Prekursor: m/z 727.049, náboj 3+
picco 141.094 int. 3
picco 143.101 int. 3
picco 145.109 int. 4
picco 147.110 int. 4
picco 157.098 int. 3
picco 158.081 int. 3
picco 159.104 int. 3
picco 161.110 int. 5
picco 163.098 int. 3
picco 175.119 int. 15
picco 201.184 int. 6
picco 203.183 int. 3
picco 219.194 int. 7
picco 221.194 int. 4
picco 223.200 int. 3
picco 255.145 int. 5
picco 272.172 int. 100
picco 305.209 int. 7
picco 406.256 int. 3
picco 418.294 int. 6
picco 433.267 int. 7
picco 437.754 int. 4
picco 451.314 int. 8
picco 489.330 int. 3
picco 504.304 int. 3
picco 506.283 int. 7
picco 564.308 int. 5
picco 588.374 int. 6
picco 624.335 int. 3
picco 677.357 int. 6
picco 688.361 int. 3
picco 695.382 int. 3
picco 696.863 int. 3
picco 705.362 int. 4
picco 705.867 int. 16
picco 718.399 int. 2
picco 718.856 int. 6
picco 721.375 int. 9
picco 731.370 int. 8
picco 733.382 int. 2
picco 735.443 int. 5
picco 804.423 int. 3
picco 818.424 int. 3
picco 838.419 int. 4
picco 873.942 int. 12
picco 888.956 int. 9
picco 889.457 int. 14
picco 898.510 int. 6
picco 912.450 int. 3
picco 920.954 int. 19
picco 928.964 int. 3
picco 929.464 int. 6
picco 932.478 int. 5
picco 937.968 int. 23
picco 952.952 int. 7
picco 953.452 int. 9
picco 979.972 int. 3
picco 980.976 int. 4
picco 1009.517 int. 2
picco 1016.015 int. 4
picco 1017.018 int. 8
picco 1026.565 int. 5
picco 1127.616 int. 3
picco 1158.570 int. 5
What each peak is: y1 +R = 175.12, y6 = 733.38, y7 +A = 804.42, y8 +Q = 932.48, y10 +PE = 1158.57, y12²⁺ +RF = 731.37, y14²⁺ +VD = 838.42, y15²⁺ +A = 873.94, b1 +(+304.21)-Q = 433.27, b2 +A = 504.30, b4 +VD = 718.40, b5²⁺ +R = 437.75, b8²⁺ +FPE = 624.34, b9²⁺ +Q = 688.36, p-NH3³⁺ = 721.38, intact tag = 305.21
Best hit: (+304.21)-QAVDRFPEQASTLQER
Confidence in the match: 99%
Other possibilities: none in contention
Mods: an iTRAQ 8-plex tag on the N-terminus; Chemical formula: C86[13C]7H151N28[15N]O31; Theoretical neutral mass: 2178.1336 Da; Matched intensity: 20%; Bond coverage: 9 of 15; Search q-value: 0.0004; Protein's organism: Phaeodactylum tricornutum; Residues the ladder does not order: V3-D4, P7-E8, S11-E15

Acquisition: The origin of the sample is Phaeodactylum tricornutum. Conditions of this sample: material: cells. Cleaved with trypsin. Source instrument: LTQ Orbitrap Velos.